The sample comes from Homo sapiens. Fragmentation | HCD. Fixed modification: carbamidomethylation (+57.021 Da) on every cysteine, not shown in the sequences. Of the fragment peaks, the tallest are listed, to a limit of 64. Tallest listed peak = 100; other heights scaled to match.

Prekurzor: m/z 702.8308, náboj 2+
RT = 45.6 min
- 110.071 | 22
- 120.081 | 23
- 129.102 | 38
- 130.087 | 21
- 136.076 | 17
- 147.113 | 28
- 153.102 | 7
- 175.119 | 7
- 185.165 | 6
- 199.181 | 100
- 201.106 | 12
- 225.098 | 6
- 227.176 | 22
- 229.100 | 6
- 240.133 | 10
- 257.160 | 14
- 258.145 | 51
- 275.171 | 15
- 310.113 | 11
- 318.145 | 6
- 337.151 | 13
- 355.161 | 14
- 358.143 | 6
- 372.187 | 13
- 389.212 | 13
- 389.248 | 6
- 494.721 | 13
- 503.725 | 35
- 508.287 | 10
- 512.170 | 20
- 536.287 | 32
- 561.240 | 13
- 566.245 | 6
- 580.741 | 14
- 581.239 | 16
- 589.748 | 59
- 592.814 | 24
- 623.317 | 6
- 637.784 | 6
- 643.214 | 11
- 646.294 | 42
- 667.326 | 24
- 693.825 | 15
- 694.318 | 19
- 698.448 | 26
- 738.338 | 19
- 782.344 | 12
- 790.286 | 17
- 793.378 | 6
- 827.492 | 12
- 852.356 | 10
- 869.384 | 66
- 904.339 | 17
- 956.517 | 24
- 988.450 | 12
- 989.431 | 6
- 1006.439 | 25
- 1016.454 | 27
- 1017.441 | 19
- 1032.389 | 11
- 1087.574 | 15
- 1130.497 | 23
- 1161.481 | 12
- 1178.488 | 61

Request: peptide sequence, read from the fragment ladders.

Charge 2+ and m/z 702.8308 put the neutral mass of the precursor at 1403.647 Da.

Reading from the C-terminal end, the y series starts at water plus a proton (19.018):
y1 147.113: +128.095 = K
y2 275.171: +128.058 = Q
y3 389.212: +114.041 = N
y5 667.326: +278.114 = possibly F + M (order not shown)
y6 782.344: +115.018 = D
y8 1006.439: +224.095 = possibly H + S (order not shown)
y10 1178.488: +172.049 = possibly D + G (order not shown)
Taking the last y ion from MH+ leaves 226.17 = perhaps L/I + L/I

b ladder (N-terminus first), start = proton (1.007):
b2 227.176: +226.169 = perhaps L/I + L/I
b? 536.287: +309.111 = an open gap
b? 623.317: +87.030 = S
b? 738.338: +115.021 = D
b? 869.384: +131.046 = M
b? 1016.454: +147.070 = F
b? 1130.497: +114.043 = N
Spacing between the final b ion and MH+ minus water: 256.15 = possibly K + Q (order not shown)

b 536.287 plus y 1006.439 differs from the neutral mass plus two protons by 137.06 = H

Partial sequence: {226.169}{172.049}HSDMFNQK.

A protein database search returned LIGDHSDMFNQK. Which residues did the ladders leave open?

Gap 226.169 -> LI (226.168)
Gap 172.049 -> GD (172.048)
Peptide mass: 1403.650 Da (calculated).

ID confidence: 99%
Explained peaks: 110.07 imm H; 120.08 imm F; 129.10 y1-H2O; 130.09 y1-NH3; 147.11 y1; 199.18 a2; 225.10 internal HS; 227.18 b2; 257.16 y2-H2O; 258.15 y2-NH3; 275.17 y2; 310.11 internal GDH; 372.19 y3-NH3; 389.21 y3; 494.72 y8-H2O++; 503.73 y8++; 508.29 a5; 536.29 b5; 561.24 y9++; 580.74 y10-H2O++; 581.24 y10-NH3++; 589.75 y10++; 623.32 b6; 637.78 y11-NH3++; 646.29 y11++; 667.33 y5; 693.83 precursor-H2O++; 694.32 precursor-NH3++; 738.34 b7; 782.34 y6; 852.36 y7-NH3; 869.38 b8; 988.45 y8-H2O; 989.43 y8-NH3; 1006.44 y8; 1016.45 b9; 1130.50 b10; 1161.48 y10-NH3; 1178.49 y10